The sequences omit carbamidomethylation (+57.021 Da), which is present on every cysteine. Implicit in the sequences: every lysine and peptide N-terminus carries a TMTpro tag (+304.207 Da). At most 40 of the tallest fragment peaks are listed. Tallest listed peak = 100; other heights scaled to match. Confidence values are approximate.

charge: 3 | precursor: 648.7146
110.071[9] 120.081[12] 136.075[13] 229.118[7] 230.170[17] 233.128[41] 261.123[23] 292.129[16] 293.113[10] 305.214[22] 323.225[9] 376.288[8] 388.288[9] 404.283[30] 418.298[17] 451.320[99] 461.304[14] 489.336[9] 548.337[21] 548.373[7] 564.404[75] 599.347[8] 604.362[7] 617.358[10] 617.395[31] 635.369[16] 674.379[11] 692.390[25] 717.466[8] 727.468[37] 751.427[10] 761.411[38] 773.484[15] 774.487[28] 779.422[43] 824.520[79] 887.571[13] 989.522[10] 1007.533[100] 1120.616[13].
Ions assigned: 451.320 y1; 564.404 y2; 727.468 y3; 824.520 y4; 404.283 b1; 461.304 b2; 548.337 b3; 635.369 b4; 692.390 b5; 779.422 b6; 1007.533 b8; 1120.616 b9; 617.358 b4-H2O; 674.379 b5-H2O; 761.411 b6-H2O; 989.522 b8-H2O; 376.288 a1; 751.427 a6; 229.118 internal LD; 233.128 internal PY-CO; 261.123 internal PY; 136.075 immonium Y; 305.214 intact tag
ID: VGSSGSLDLPYLK
Match probability: 99%
Close rivals: none
Formula: C76[13C]14H148N16[15N]4O26 | Monoisotopic mass: 1943.1225 Da | Mass error: -0.3 ppm | Bond coverage: 11 of 12 | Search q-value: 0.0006 | Protein match: Chondroitin sulfate proteoglycan 4 (Cspg4, Q8VHY0) | Precursor neutral mass: 1943.122 Da | Cleavage: one end was not made by the enzyme

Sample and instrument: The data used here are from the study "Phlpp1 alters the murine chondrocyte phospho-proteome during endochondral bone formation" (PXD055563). Origin (species): Mus musculus. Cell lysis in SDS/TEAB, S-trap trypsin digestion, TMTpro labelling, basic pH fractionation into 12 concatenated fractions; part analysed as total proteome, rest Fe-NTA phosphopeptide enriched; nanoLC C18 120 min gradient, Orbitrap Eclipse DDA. Recorded for this sample: material: chondrocytes; extract: total protein (unenriched); fraction: 12. The digestion used trypsin.